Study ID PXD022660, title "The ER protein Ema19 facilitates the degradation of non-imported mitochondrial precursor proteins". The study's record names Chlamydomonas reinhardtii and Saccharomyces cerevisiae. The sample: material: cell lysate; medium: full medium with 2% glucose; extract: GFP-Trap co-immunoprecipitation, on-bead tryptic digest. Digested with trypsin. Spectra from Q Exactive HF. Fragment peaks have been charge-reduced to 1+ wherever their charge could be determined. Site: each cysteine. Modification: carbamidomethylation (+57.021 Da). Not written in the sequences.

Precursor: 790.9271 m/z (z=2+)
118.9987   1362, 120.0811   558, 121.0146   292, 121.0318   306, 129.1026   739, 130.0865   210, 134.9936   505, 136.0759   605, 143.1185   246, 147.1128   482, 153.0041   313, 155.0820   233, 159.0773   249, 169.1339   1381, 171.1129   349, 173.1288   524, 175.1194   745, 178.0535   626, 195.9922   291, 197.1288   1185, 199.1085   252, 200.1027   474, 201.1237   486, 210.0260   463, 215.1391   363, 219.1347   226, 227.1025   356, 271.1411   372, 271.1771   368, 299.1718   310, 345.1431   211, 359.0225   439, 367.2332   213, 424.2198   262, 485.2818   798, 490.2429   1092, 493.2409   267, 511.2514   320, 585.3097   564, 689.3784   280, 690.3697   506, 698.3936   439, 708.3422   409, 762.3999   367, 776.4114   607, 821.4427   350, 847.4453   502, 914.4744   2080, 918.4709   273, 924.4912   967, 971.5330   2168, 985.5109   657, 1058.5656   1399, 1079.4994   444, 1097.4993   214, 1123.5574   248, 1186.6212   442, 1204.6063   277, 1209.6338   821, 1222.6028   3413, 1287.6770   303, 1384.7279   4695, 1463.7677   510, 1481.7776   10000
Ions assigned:
mz,ion
175.1194,y1 +R
490.2429,y4 +PMS
690.3697,y6 +SI
971.5330,y9 +PAL
1058.5656,y10 +S
1186.6212,y11 +Q
1287.6770,y12 +T
1384.7279,y13 +P
1481.7776,y14 +P
197.1288,b2 +VP
1463.7677,y14-H2O
169.1339,a2
171.1129,internal-PT-CO
173.1288,internal-LS-CO
199.1085,internal-PT
201.1237,internal-LS
424.2198,internal-PPTQ
511.2514,internal-PPTQS
Shortlist: {"VPPTQSPALSIPMSR": "very strong"}
Modifications: none
Precursor mass error: +0.3 ppm
Intensity explained: 52%
Bond coverage: 9 of 14
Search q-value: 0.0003
From protein: Altered inheritance of mitochondria protein 19, mitochondrial (AIM19, P40502)
Protein positions: 50-64
Protein's organism: Saccharomyces cerevisiae
Observed mass: 1579.840 Da
Order not shown by the fragments: P7-L9, S10-I11, P12-S14